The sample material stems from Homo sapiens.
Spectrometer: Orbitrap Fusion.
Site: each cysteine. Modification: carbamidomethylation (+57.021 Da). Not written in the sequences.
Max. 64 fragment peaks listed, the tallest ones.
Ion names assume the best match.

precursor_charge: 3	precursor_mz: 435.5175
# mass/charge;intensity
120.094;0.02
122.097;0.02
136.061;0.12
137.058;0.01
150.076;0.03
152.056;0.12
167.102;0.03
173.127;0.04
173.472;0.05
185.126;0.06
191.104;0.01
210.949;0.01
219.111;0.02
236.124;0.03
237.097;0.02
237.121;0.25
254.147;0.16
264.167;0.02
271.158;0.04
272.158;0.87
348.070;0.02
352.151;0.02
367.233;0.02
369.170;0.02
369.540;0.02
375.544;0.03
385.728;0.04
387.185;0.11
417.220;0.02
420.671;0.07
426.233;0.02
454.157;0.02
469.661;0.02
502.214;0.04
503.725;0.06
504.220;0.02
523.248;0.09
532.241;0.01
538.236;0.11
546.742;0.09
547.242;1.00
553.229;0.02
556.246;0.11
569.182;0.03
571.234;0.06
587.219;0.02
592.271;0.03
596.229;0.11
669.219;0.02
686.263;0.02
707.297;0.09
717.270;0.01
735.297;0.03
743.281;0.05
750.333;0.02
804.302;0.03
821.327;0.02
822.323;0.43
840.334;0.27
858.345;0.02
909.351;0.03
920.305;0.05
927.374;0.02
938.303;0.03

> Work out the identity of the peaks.
173.127 is a2, 185.126 is y1, 254.147 is y2-H2O, 264.167 is int. R[+10.0083]P, 272.158 is y2, 367.233 is b3, 369.170 is y3-H2O, 387.185 is y3, 420.671 is y8-H3PO4^2, 469.661 is y8^2, 502.214 is y4, 503.725 is y9-H3PO4^2, 504.220 is y9-H3PO4^2+i, 547.242 is y10-H3PO4^2, 571.234 is y5-H3PO4, 587.219 is y10-H2O^2, 596.229 is y10^2, 669.219 is y5, 686.263 is y6-H3PO4, 743.281 is y7-H3PO4, 840.334 is y8-H3PO4, 920.305 is y8-H2O, 938.303 is y8

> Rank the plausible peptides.
ISR[+10.0083]PGDS[+79.9663]DDSR[+10.0083]
Certainty: 99%
Could also be: none

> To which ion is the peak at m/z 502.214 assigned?
mz=502.214; ion=y4; description=the last 4 residues (DDSR), charge 1+

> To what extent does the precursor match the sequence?
The m/z should be 435.5176 in theory, so the error is -0.1 ppm.

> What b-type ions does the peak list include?
b3.

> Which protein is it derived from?
Heterogeneous nuclear ribonucleoprotein L (HNRNPL, P14866), residues 179 to 189.